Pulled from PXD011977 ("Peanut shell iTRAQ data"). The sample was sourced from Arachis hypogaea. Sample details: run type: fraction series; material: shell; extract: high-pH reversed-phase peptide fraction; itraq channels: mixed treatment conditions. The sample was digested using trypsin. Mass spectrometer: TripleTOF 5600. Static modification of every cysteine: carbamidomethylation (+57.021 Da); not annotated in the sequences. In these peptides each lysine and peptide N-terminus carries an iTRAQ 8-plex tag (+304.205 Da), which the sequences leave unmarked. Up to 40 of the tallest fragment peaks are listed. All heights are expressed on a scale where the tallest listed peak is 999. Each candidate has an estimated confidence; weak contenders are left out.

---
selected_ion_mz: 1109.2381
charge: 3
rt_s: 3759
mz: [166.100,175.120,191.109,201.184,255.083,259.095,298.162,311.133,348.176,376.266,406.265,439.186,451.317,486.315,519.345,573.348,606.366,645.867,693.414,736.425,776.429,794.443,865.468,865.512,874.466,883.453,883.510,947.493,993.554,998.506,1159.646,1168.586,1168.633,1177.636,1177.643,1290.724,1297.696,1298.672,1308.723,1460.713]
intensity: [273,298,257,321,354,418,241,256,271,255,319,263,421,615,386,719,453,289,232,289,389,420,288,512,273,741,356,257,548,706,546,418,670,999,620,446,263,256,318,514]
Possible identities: {"TLSSTAQTTIEIDSLYEGIDFYSPITR": 0.90}
Molecular formula: C141[13C]7H233N34[15N]O51 | Error: +0.1 ppm | Matched intensity: 43% | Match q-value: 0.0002 | Order not fixed by the main ion series: A6-Q7, T8-I10, E11-L15, Y16-E17, G18-I19, F21-T26
Fragment assignments: 1177.64 [b9-H2O] | 883.45 [y7] | 998.51 [y8] | 993.55 [b7] | 1460.71 [y12] | 606.37 [b3] | 1290.72 [b10-H2O] | 794.44 [b5] | 1168.59 [y10] | 519.35 [b2] | 406.27 [b1] | 1308.72 [b10] | 175.12 [y1] | 865.47 [y7-H2O] | 693.41 [b4]